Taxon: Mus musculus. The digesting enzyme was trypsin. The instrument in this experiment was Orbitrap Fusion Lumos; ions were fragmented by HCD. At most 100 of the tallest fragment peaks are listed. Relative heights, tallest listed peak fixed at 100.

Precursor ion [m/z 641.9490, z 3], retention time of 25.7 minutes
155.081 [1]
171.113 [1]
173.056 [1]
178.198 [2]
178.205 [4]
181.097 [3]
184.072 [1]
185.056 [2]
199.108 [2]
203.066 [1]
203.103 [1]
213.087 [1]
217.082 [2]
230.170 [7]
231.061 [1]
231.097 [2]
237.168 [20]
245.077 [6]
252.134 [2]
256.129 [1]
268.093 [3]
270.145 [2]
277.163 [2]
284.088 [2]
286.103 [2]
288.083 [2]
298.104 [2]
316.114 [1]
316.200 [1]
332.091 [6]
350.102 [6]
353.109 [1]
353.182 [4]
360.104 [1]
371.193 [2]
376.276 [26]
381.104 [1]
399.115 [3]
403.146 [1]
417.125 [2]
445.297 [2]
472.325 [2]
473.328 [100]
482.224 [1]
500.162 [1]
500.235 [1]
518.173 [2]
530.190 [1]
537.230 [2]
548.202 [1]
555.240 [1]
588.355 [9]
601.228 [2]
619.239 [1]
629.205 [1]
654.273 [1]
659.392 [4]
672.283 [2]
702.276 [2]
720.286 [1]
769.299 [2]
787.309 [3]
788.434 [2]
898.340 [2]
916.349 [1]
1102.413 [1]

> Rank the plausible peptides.
#1 DSM(+15.99)PTATEGDDEADPK(+229.16) - very strong, 99%

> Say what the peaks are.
{"171.113": "internal PT-CO", "173.056": "internal GD", "181.097": "internal PT-H2O", "185.056": "b_2-H2O+", "199.108": "internal PT", "203.066": "b_2+", "203.103": "internal TE-CO", "213.087": "internal DP", "217.082": "internal DE-CO", "230.170": "whole tag", "231.061": "internal DD", "231.097": "internal TE", "237.168": "y_2++", "245.077": "internal DE", "252.134": "internal PTA-H2O", "270.145": "internal PTA", "286.103": "b_3-CH4SO+", "288.083": "internal GDD", "298.104": "internal DEA-H2O", "316.114": "internal DEA", "332.091": "b_3-H2O+", "350.102": "b_3+", "360.104": "internal DDE", "371.193": "internal PTAT", "376.276": "y_1+", "403.146": "internal TEGD", "417.125": "internal EGDD", "473.328": "y_2+", "500.235": "internal PTATE", "530.190": "b_5-H2O+", "548.202": "b_5+", "555.240": "b_6-CH4SO+", "588.355": "y_3+", "601.228": "b_6-H2O+", "619.239": "b_6+", "659.392": "y_4+", "702.276": "b_7-H2O+", "720.286": "b_7+", "788.434": "y_5+"}

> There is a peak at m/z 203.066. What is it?
The ion b_2+ accounts for m/z 203.066: the first 2 residues (DS), charge 1+.